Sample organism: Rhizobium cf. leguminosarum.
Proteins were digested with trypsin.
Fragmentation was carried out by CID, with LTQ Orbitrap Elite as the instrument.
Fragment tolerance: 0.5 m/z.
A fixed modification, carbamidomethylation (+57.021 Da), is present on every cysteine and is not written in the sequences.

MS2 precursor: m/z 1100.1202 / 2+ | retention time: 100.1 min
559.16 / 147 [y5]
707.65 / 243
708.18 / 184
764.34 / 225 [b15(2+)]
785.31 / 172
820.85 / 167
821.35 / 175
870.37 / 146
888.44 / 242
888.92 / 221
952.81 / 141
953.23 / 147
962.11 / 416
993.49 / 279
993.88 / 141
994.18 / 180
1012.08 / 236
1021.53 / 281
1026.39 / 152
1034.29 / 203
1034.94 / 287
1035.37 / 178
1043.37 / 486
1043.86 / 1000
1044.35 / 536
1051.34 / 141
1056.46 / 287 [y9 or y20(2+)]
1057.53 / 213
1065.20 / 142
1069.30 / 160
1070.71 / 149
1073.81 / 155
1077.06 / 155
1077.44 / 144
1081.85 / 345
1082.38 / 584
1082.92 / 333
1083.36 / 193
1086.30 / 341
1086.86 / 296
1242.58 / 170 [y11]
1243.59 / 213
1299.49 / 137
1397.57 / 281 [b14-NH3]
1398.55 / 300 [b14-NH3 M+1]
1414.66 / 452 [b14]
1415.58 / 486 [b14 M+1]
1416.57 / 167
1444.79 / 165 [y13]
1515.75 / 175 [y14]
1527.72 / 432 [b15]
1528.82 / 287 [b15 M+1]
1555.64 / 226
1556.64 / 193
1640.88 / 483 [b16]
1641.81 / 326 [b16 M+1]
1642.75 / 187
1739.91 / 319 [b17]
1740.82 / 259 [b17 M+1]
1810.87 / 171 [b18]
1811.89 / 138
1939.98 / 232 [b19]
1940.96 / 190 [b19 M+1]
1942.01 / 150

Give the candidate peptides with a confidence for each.
SVIASLLASDADRDLIVAEIK [0.90]

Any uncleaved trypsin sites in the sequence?
Missed after R13; count 1.

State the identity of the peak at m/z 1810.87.
m/z 1810.87: b18, the first 18 residues (SVIASLLASDADRDLIVA), charge 1+.

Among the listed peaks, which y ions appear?
y5, y11, y13 and y14.